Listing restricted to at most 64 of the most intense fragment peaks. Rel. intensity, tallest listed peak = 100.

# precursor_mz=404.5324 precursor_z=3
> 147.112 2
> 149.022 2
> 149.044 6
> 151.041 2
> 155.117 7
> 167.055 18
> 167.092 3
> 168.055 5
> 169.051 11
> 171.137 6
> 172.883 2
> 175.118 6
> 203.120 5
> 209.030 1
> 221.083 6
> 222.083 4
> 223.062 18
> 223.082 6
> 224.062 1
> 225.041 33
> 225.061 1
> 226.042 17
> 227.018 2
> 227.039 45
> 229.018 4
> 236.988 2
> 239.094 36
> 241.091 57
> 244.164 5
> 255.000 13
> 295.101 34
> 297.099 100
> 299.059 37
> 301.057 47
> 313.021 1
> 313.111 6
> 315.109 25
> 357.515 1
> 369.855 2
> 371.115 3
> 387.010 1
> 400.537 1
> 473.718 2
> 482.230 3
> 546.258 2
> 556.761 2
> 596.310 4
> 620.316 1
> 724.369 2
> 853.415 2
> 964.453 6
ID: VMQEQGTH[Carbamidomethyl]PK
How sure: low
Identified fragments:
> 147.112 2 (y1)
> 149.022 2 (?)
> 149.044 6 (?)
> 151.041 2 (?)
> 155.117 7 (?)
> 167.055 18 (?)
> 167.092 3 (?)
> 168.055 5 (?)
> 169.051 11 (?)
> 171.137 6 (?)
> 172.883 2 (?)
> 175.118 6 (?)
> 203.120 5 (a2)
> 209.030 1 (?)
> 221.083 6 (?)
> 222.083 4 (?)
> 223.062 18 (?)
> 223.082 6 (?)
> 224.062 1 (?)
> 225.041 33 (?)
> 225.061 1 (?)
> 226.042 17 (?)
> 227.018 2 (?)
> 227.039 45 (?)
> 229.018 4 (?)
> 236.988 2 (?)
> 239.094 36 (?)
> 241.091 57 (?)
> 244.164 5 (y2)
> 255.000 13 (?)
> 295.101 34 (?)
> 297.099 100 (?)
> 299.059 37 (?)
> 301.057 47 (?)
> 313.021 1 (?)
> 313.111 6 (?)
> 315.109 25 (?)
> 357.515 1 (?)
> 369.855 2 (?)
> 371.115 3 (?)
> 387.010 1 (?)
> 400.537 1 (?)
> 473.718 2 (?)
> 482.230 3 (y8-H2O++)
> 546.258 2 (?)
> 556.761 2 (y9++)
> 596.310 4 (y5)
> 620.316 1 (?)
> 724.369 2 (y6)
> 853.415 2 (y7)
> 964.453 6 (y8-NH3)

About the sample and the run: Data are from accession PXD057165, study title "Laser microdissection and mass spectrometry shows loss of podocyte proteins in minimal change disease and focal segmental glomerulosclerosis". Sample: Homo sapiens. Conditions of this sample: material: kidney glomeruli (laser-microdissected, FFPE biopsy); clinical group: control (time zero kidney transplant). Digested with trypsin. Instrument = Q Exactive.